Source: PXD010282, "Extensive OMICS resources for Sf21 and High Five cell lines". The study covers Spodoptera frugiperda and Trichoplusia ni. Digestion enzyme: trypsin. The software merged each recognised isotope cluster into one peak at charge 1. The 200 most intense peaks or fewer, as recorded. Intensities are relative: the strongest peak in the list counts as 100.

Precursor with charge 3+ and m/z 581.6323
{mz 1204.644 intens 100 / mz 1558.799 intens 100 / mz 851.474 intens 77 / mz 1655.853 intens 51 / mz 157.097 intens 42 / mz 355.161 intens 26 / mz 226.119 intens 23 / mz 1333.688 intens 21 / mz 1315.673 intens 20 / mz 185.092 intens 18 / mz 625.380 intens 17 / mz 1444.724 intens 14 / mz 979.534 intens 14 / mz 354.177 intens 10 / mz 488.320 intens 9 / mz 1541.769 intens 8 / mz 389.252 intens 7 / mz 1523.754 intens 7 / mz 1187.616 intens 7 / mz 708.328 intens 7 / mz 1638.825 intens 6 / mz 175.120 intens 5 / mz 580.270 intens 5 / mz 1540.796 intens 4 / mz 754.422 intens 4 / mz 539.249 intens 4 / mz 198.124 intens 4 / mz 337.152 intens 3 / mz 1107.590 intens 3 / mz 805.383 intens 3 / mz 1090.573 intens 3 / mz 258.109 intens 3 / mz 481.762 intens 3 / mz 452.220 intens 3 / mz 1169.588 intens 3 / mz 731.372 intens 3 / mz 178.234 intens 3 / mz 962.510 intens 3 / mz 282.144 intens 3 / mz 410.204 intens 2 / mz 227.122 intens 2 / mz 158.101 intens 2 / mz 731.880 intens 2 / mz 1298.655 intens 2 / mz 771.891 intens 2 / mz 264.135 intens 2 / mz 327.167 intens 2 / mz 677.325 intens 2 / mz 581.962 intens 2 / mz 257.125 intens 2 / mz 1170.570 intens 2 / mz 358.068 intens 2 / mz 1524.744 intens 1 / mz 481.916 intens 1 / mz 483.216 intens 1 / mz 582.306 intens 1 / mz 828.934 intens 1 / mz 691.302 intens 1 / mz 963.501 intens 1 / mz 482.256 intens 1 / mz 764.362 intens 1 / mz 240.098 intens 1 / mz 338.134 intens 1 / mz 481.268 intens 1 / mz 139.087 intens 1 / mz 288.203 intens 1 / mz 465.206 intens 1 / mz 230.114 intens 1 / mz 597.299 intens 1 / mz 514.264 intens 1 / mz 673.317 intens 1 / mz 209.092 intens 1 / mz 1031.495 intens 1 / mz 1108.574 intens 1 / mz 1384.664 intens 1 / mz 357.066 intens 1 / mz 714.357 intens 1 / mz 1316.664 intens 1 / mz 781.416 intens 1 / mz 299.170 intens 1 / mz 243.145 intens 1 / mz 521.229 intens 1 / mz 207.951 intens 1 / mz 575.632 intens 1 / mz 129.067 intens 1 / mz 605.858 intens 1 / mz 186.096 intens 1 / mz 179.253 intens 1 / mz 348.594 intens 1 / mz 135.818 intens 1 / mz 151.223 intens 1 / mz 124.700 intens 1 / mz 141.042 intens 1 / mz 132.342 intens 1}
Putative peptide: SPPQEPQQPEHVTIR [99%]
Mods: none
Chemical formula: C75H119N23O25
Calculated monoisotopic mass: 1741.8747 Da
Intensity explained: 92%
Bonds covered: 14 of 14
Measured neutral mass: 1741.875 Da
Stretches of unproven order: none
Assigned peaks: 157.10 is a2, 158.10 is a2 iso1, 175.12 is y1, 185.09 is b2, 186.10 is b2 iso1, 198.12 is int PQ-CO, 226.12 is int PQ, 227.12 is int PQ iso1, 230.11 is int QE-CO, 240.10 is int QE-H2O, 257.13 is int QQ, 258.11 is int QE, 264.14 is b3-H2O, 282.14 is b3, 288.20 is y2, 337.15 is int PQE-H2O, 354.18 is int PQQ, 355.16 is int PQE, 389.25 is y3, 410.20 is b4, 481.27 is y8-H2O^2, 481.76 is y8-NH3^2, 488.32 is y4, 539.25 is b5, 575.63 is parent-H2O^3, 580.27 is int PQEPQ, 625.38 is y5, 677.33 is int PPQEPQ, 708.33 is int PQEPQQ, 731.37 is y12^2, 731.88 is y12^2 iso1, 754.42 is y6, 764.36 is b7, 851.47 is y7, 962.51 is y8-NH3, 979.53 is y8, 1090.57 is y9-NH3, 1107.59 is y9, 1187.62 is y10-NH3, 1204.64 is y10, 1315.67 is y11-H2O, 1333.69 is y11, 1444.72 is y12-NH3, 1540.80 is y13-H2O, 1541.77 is y13-NH3, 1558.80 is y13, 1638.83 is y14-NH3, 1655.85 is y14